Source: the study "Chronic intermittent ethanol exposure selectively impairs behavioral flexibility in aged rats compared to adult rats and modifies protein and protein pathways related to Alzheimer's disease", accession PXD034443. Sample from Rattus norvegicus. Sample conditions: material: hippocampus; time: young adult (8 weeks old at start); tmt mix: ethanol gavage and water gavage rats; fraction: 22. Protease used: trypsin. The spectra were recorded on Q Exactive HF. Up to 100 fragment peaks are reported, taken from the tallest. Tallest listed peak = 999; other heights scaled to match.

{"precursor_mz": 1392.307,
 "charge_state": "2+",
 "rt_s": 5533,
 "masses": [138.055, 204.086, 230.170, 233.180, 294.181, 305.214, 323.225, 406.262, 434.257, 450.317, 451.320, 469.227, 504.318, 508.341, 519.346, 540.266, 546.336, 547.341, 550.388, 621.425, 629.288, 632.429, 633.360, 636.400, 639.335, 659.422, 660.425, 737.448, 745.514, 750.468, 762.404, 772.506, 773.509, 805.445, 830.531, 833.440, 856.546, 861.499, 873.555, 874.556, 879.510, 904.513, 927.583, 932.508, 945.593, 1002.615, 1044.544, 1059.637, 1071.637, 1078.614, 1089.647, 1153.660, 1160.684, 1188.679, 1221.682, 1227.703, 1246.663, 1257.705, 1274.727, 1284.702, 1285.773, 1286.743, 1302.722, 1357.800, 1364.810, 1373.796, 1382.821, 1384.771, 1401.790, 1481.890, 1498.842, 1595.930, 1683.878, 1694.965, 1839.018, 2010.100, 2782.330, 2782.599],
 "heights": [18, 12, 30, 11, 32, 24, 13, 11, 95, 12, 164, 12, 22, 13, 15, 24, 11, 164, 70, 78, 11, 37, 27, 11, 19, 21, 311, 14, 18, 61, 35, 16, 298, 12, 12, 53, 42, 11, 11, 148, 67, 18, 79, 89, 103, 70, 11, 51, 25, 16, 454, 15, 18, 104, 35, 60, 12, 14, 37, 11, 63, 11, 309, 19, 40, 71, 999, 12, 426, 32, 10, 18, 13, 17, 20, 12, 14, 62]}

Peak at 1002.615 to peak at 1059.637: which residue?
The difference is 57.022, which corresponds to glycine (G), residue mass 57.021.

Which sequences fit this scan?
#1 [TMTpro]-ELIITAGGENVPPVPIEEAVK[TMTpro] (0.99)

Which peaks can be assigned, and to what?
y1 at 451.32 | y2 at 550.39 | y3 at 621.43 | y4 at 750.47 | y5 at 879.51 | y7 at 1089.65 | y9 at 1285.77 | y10 at 1382.82 | y11 at 1481.89 | y12 at 1595.93 | y15 at 1839.02 | b1 at 434.26 | b2 at 547.34 | b3 at 660.43 | b4 at 773.51 | b5 at 874.56 | b6 at 945.59 | b7 at 1002.62 | b8 at 1059.64 | b9 at 1188.68 | b10 at 1302.72 | b11 at 1401.79 | b12 at 1498.84 | b14 at 1694.97 | y5-H2O at 861.50 | y7-H2O at 1071.64 | y10-H2O at 1364.81 | b5-H2O at 856.55 | b6-H2O at 927.58 | b10-H2O at 1284.70 | b11-NH3 at 1384.77 | a1 at 406.26 | a2 at 519.35 | a3 at 632.43 | a4 at 745.51 | a9 at 1160.68 | a10 at 1274.73 | a11 at 1373.80 | internal VPP at 294.18 | internal PIEE at 469.23 | internal PPVPI at 504.32 | internal PIEEA at 540.27 | internal PPVPIE at 633.36 | internal PIEEAV at 639.34 | intact tag at 305.21

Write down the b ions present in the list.
b1, b2, b3, b4, b5, b6, b7, b8, b9, b10, b11, b12 and b14.

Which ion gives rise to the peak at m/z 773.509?
Assignment for m/z 773.509: b4, i.e. the first 4 residues (ELII), charge 1+.

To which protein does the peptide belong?
Long-chain-fatty-acid--CoA ligase ACSBG1 (Acsbg1, Q924N5), residues 565 to 585.

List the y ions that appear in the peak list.
y1, y2, y3, y4, y5, y7, y9, y10, y11, y12 and y15.